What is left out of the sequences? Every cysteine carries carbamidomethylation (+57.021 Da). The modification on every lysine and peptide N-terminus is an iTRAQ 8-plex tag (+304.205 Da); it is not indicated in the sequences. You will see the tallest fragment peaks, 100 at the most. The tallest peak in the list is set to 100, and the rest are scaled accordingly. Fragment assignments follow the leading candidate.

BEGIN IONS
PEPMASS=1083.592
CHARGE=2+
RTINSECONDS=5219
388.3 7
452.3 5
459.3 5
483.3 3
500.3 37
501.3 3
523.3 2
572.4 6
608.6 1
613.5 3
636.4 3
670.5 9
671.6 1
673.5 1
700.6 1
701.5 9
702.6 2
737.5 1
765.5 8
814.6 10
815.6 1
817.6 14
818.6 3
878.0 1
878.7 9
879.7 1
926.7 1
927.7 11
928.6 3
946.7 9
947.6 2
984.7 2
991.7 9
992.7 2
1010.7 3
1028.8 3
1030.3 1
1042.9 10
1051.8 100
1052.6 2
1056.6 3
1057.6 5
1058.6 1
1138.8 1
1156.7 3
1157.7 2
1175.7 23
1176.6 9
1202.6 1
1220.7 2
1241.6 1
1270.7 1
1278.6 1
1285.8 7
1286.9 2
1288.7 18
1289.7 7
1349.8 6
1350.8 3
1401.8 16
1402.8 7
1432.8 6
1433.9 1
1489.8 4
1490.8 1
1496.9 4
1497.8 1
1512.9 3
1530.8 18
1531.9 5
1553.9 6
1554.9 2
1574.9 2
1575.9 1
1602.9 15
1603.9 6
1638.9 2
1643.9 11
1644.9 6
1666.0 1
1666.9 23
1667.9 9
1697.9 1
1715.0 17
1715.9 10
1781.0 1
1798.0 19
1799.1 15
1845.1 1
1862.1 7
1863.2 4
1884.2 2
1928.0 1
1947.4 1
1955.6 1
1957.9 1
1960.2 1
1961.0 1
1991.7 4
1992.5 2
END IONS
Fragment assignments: 500.3 = y4 | 613.5 = y5 | 670.5 = y6 | 817.6 = y7 | 946.7 = y8 | 1175.7 = y10 | 1288.7 = y11 | 1401.8 = y12 | 701.5 = y12 2+ | 1530.8 = y13 | 1643.9 = y14 | 1715.0 = y15 | 452.3 = b1 | 523.3 = b2 | 636.4 = b3 | 765.5 = b4 | 878.7 = b5 | 991.7 = b6 | 1220.7 = b8 | 1349.8 = b9 | 1496.9 = b10 | 1553.9 = b11 | 1666.9 = b12 | 483.3 = y4-NH3 | 1056.6 = y9-H2O | 1057.6 = y9-NH3 | 1512.9 = y13-H2O | 1845.1 = b14-H2O | 1638.9 = a12 | 501.3 = y4 isotope | 671.6 = y6 isotope | 818.6 = y7 isotope | 879.7 = b5 isotope | 947.6 = y8 isotope | 992.7 = b6 isotope | 1058.6 = y9-NH3 isotope | 1176.6 = y10 isotope | 1289.7 = y11 isotope | 1350.8 = b9 isotope | 1402.8 = y12 isotope | 1497.8 = b10 isotope | 1531.9 = y13 isotope | 1554.9 = b11 isotope | 1644.9 = y14 isotope | 1667.9 = b12 isotope | 1715.9 = y15 isotope
Ranking:
* M[+15.9949]ALELLTQEFGIPVER (0.99)
Modified residues: oxidation on M1
Formula: C90[13C]7H160N23[15N]O29S
Intensity explained: 55%
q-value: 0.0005
Measured neutral mass: 2165.169 Da

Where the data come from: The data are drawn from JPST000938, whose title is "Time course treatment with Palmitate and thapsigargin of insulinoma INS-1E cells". Source species: Rattus rattus. Sample details: material: INS-1E insulinoma cells; strain: INS-1E. The protease used was trypsin. Spectra from LTQ Orbitrap Velos, fragmentation method CID. Low-resolution MS/MS; allow 0.5 m/z on fragment masses.